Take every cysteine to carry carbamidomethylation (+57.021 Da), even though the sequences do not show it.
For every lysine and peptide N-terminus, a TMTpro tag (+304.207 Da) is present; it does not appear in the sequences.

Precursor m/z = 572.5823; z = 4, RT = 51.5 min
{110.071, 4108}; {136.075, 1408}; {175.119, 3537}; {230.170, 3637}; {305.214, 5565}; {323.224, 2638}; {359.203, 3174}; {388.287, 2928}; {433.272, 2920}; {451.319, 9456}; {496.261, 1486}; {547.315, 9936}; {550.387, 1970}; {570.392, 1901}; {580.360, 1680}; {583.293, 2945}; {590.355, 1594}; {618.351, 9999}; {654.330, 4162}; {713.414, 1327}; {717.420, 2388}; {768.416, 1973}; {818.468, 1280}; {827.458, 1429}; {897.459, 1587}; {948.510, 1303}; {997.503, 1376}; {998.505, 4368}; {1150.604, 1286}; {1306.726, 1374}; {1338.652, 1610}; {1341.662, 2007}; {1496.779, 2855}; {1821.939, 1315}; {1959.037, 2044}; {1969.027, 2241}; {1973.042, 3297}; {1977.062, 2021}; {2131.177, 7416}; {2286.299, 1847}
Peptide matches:
1) EKDDREDQLVK 90%
PTMs: only the fixed ones
Molecular formula: C80[13C]21H170N20[15N]6O32
Calculated mass: 2286.3001 Da
Share of listed intensity explained: 26%
Cleavages seen: 4 of 10
Protein: CAP-Gly domain-containing linker protein 1 (Clip1, Q922J3)
Stretches of unproven order: E1-D3, D4-D7, Q8-L9
Fragment ions: 451.319 = y1 | 550.387 = y2 | 1306.726 = y8 | 1496.779 = b7 | 618.351 = b5-NH3^2+ | 305.214 = cleaved tag

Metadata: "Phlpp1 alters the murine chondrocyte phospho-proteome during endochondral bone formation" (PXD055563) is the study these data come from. The sample derives from Mus musculus. Conditions of this sample: material: chondrocytes; extract: total protein (unenriched); fraction: 10. The enzyme used for digestion was trypsin. The experiment used Orbitrap Fusion Lumos as its mass spectrometer.